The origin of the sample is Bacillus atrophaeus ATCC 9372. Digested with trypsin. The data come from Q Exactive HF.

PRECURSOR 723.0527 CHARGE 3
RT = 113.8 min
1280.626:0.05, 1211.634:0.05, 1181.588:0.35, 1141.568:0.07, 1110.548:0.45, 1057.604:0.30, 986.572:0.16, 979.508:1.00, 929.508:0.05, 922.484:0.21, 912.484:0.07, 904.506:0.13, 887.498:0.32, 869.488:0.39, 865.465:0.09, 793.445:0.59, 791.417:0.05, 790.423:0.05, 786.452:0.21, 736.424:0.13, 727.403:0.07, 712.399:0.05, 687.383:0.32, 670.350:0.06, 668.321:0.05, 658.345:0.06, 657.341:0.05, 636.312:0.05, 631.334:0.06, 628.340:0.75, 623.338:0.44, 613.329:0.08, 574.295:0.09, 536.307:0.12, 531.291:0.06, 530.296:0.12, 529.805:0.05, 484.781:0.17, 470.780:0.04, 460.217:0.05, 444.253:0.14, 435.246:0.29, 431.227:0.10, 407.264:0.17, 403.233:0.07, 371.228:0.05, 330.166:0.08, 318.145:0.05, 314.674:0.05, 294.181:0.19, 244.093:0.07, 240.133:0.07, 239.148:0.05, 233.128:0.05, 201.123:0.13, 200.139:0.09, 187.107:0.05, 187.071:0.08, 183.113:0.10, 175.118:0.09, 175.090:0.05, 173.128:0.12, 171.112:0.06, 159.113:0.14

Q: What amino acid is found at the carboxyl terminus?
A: K, that is, lysine.

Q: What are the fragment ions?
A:
* 979.508 = y9
* 793.445 = y7
* 1110.548 = y10
* 623.338 = y5
* 869.488 = b8-H2O
* 1181.588 = y11
* 887.498 = b8
* 687.383 = b6
* 1057.604 = b10
* 435.246 = b8-H2O^2
* 786.452 = b7
* 922.484 = y8
* 294.181 = y2
* 407.264 = y3
* 484.781 = b9-H2O^2
* 986.572 = b9
* 444.253 = b8^2
* 201.123 = internal-VT
* 736.424 = y6
* 173.128 = internal-VT-CO
* 536.307 = y4
* 530.296 = internal-PYGIV
* 431.227 = internal-PYGI
* 183.113 = internal-VT-H2O
* 574.295 = b5
* 330.166 = internal-ISE
* 187.071 = internal-GE
* 240.133 = b2-NH3
* 244.093 = internal-GEG
* 171.112 = internal-GI
* 670.350 = b6-NH3
* 239.148 = b2-H2O
* 318.145 = internal-PYG
* 371.228 = internal-GIVT

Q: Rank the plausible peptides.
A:
* KQPYGIVTVAMGEGISELFK | very high, 99%

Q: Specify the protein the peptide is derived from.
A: Dihydroxyacetone/glyceraldehyde kinase (BATR1942_05715, A0ABM5LWF2), residues 339 to 358.

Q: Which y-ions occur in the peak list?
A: y2, y3, y4, y5, y6, y7, y8, y9, y10 and y11.